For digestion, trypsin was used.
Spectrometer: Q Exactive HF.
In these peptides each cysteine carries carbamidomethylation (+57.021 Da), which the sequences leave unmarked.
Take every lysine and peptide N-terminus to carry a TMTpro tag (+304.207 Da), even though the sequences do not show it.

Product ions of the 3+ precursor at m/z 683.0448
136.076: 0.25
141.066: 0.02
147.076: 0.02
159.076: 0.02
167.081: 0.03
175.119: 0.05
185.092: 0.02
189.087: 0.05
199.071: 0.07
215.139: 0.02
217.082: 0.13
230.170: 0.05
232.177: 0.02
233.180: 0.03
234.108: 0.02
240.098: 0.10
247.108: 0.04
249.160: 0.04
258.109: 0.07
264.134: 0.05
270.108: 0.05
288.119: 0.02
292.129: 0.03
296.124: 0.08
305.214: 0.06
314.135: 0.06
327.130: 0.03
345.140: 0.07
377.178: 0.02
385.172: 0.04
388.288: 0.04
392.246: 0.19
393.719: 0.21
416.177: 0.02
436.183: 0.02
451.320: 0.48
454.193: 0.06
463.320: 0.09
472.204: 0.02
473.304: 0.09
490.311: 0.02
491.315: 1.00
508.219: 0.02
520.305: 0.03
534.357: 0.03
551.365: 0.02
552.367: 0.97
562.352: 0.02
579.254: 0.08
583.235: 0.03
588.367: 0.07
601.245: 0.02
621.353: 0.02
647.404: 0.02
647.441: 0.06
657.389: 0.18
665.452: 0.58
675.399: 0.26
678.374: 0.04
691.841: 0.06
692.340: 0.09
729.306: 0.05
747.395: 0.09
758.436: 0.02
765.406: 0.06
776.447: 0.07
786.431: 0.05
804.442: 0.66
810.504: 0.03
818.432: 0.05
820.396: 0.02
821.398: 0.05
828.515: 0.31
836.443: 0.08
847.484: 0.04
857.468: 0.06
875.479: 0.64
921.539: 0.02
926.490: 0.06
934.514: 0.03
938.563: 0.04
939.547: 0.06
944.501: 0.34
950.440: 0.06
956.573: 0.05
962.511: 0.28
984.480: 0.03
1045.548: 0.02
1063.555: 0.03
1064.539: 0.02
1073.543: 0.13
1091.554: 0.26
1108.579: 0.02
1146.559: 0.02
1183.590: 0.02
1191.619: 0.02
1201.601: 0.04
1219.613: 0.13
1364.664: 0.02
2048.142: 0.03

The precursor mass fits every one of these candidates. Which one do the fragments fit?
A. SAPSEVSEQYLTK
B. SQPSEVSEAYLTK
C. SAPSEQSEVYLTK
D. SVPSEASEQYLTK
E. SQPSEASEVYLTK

Best fit: D

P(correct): 0.99
Interpreted peaks: 491.32 is b2; 552.37 is y2; 804.44 is b5; 875.48 is b6; 665.45 is y3; 451.32 is y1; 944.50 is b7-18; 828.52 is y4; 962.51 is b7; 1091.55 is b8; 675.40 is b4; 136.08 is imm Y; 392.25 is b1; 657.39 is b4-18; 1219.61 is b9; 217.08 is int(SE); 1073.54 is b8-18; 240.10 is int(EQ-18); 473.30 is b2-18; 463.32 is a2; 296.12 is int(PSE-18); 345.14 is int(SEQ); 588.37 is b3; 199.07 is int(SE-18); 258.11 is int(EQ); 776.45 is a5; 305.21 is tag ion; 857.47 is b6-18; 314.14 is int(PSE); 647.44 is y3-18; 939.55 is y5-17; 270.11 is int(SEA-18); 956.57 is y5; 786.43 is b5-18; 264.13 is int(QY-28); 189.09 is int(SE-28); 385.17 is int(PSEA); 1201.60 is b9-18; 938.56 is y5-18; 847.48 is a6; 810.50 is y4-18; 167.08 is int(PS-18); 934.51 is a7; 1063.56 is a8; 292.13 is int(QY); 534.36 is y2-18; 327.13 is int(SEQ-18); 288.12 is int(SEA); 215.14 is int(LT); 159.08 is int(AS); 647.40 is a4; 601.25 is int(PSEASE); 1191.62 is a9; 185.09 is int(PS); 141.07 is int(AS-18); 1364.66 is b10-18; 472.20 is int(PSEAS); 416.18 is int(ASEQ)